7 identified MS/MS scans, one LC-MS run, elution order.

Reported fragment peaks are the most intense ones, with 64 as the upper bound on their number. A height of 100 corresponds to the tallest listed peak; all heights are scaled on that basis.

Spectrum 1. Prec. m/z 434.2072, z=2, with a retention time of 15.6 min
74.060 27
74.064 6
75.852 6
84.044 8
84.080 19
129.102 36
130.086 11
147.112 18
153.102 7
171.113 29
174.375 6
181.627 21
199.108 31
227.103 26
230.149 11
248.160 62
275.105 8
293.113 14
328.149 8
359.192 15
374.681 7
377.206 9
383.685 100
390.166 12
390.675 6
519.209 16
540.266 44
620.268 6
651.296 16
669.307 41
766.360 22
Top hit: TPEYETK [0.99]
Theoretical neutral mass: 866.4022 Da
Explained intensity: 90%
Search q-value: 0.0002
Observed mass: 866.400 Da
Peaks accounted for:
74.060: a1
84.044: E-H2O immonium
84.080: K-NH3 immonium
129.102: y1-H2O
130.086: y1-NH3
147.112: y1
171.113: a2
199.108: b2
227.103: PE internal
230.149: y2-H2O
248.160: y2
293.113: EY internal
328.149: b3
359.192: y3-H2O
374.681: y6-H2O++
377.206: y3
383.685: y6++
390.166: PEY internal
519.209: PEYE internal
540.266: y4
651.296: y5-H2O
669.307: y5
766.360: y6

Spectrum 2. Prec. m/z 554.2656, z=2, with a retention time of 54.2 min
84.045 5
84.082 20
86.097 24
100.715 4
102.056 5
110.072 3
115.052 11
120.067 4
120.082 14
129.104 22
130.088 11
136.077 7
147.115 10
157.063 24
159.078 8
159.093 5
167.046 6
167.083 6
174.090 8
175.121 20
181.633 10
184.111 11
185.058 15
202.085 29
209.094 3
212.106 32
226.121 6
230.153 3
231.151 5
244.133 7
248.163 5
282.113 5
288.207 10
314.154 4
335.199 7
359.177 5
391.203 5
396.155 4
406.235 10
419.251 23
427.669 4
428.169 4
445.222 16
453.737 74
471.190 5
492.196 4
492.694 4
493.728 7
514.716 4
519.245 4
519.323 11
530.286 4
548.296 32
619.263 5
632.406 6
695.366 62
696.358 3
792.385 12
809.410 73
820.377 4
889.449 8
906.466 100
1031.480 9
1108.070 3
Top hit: SNPNFEMIR [0.99]
Theoretical neutral mass: 1106.5179 Da
Explained intensity: 67%
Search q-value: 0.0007
Observed mass: 1106.517 Da
Peaks accounted for:
84.045: E-H2O immonium
86.097: L/I immonium
102.056: E immonium
120.082: F immonium
174.090: a2
175.121: y1
184.111: NP-CO internal
185.058: b2-NH3
202.085: b2
212.106: NP internal
282.113: b3-NH3
288.207: y2
359.177: PNF internal
396.155: b4-NH3
419.251: y3
445.222: y7-NH3++
453.737: y7++
530.286: y4-H2O
548.296: y4
619.263: PNFEM internal
695.366: y5
792.385: y6-NH3
809.410: y6
906.466: y7

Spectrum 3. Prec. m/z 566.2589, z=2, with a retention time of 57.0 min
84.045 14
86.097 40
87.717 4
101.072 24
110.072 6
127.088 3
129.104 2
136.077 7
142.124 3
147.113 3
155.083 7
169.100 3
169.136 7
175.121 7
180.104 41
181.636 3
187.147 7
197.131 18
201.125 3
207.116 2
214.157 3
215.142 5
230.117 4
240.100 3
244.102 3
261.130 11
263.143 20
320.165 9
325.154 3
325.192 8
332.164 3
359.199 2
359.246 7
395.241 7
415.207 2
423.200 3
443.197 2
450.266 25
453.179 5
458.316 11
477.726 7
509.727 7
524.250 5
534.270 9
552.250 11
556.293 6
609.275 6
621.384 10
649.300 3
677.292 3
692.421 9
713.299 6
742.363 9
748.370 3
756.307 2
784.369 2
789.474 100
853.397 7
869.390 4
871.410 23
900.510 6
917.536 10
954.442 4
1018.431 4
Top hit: LM(+15.99)EGEHVGPF [0.99]
Theoretical neutral mass: 1130.5066 Da
Explained intensity: 36%
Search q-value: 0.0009
Observed mass: 1130.503 Da
Peaks accounted for:
84.045: E-H2O immonium
86.097: L/I immonium
110.072: H immonium
197.131: b2-CH4SO
261.130: b2
263.143: y2
320.165: y3
453.179: EGEH internal
477.726: y9-CH4SO++
509.727: y9++
534.270: precursor-CH4SO++
556.293: y5
649.300: b6-CH4SO
713.299: b6
742.363: y7
748.370: b7-CH4SO
853.397: y8-H2O
869.390: b8
871.410: y8
954.442: y9-CH4SO
1018.431: y9

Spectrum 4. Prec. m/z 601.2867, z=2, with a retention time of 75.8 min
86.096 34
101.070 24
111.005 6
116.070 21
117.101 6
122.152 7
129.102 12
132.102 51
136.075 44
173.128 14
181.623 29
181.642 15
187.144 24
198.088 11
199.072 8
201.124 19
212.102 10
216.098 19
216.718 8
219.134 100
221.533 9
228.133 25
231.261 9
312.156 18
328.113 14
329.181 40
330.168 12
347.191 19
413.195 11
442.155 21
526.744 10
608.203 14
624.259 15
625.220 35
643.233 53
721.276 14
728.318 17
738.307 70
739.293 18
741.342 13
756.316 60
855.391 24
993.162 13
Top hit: NPDDGGSIVQSL [0.99]
Theoretical neutral mass: 1200.5622 Da
Explained intensity: 68%
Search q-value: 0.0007
Observed mass: 1200.559 Da
Peaks accounted for:
86.096: L/I immonium
101.070: Q immonium
132.102: y1
198.088: QS-H2O internal
201.124: y2-H2O
212.102: b2
216.098: QS internal
219.134: y2
228.133: VQ internal
328.113: PDD internal
329.181: y3-H2O
330.168: y3-NH3
347.191: y3
442.155: b4
625.220: b7-H2O
643.233: b7
728.318: a8
738.307: b8-H2O
739.293: b8-NH3
756.316: b8
855.391: b9

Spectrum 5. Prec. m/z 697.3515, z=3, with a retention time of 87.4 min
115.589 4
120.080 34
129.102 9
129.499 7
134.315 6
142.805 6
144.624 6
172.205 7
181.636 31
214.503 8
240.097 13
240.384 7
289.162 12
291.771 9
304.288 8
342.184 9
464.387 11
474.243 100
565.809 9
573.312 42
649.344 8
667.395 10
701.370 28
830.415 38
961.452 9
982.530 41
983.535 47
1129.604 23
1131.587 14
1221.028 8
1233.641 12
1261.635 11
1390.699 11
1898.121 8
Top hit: GVGTRPVISDFMEQVGQGGR [0.90]
Theoretical neutral mass: 2089.0375 Da
Explained intensity: 65%
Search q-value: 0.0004
Observed mass: 2089.033 Da
Peaks accounted for:
120.080: F immonium
129.102: a2
289.162: y3
474.243: y5
573.312: y6
667.395: b7
701.370: y7
830.415: y8
961.452: y9
982.530: b10
983.535: b10 M+1
1129.604: b11

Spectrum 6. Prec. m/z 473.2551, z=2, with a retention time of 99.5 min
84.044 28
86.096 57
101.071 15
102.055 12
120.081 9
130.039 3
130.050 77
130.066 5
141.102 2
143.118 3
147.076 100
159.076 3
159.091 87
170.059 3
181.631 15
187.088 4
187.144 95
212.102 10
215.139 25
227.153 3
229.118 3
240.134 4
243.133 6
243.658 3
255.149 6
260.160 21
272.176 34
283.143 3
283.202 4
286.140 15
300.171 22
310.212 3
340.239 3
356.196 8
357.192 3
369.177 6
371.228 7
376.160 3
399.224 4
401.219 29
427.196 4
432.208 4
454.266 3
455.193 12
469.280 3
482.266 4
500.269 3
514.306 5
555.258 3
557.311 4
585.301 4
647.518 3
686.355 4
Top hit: TLWIGDLQ [0.95]
Theoretical neutral mass: 944.4967 Da
Explained intensity: 80%
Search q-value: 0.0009
Observed mass: 944.496 Da
Peaks accounted for:
84.044: Q-NH3 immonium
86.096: L/I immonium
101.071: Q immonium
130.050: y1-NH3
147.076: y1
159.091: W immonium
187.144: a2
215.139: b2
229.118: DL internal
243.133: y2-NH3
260.160: y2
272.176: LW-CO internal
286.140: IGD internal
300.171: LW internal
357.192: WIG internal
399.224: IGDL internal
401.219: b3
432.208: y4
514.306: b4
686.355: b6

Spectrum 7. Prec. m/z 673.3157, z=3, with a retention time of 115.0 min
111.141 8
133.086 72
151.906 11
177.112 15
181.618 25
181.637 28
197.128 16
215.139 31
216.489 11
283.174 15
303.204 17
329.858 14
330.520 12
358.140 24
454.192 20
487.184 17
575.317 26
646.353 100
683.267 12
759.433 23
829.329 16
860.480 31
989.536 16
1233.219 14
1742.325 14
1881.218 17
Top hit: ELNDPMEEAETIANASGVK [0.90]
Theoretical neutral mass: 2016.9310 Da
Explained intensity: 51%
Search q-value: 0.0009
Observed mass: 2016.925 Da
Peaks accounted for:
215.139: a2
303.204: y3
454.192: b4-H2O
487.184: PMEE internal
575.317: y6
646.353: y7
683.267: b6-NH3
759.433: y8
829.329: b7
860.480: y9
989.536: y10

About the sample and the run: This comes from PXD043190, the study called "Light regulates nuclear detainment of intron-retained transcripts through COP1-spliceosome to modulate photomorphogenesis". Species sampled: Arabidopsis thaliana. The sample: genotype: DCS2 overexpression (YFP tag); treatment: immunoprecipitation bait DCS2 (YFP tag). The peptides come from proteins digested with trypsin. Note that the data were acquired on Orbitrap Fusion with HCD fragmentation.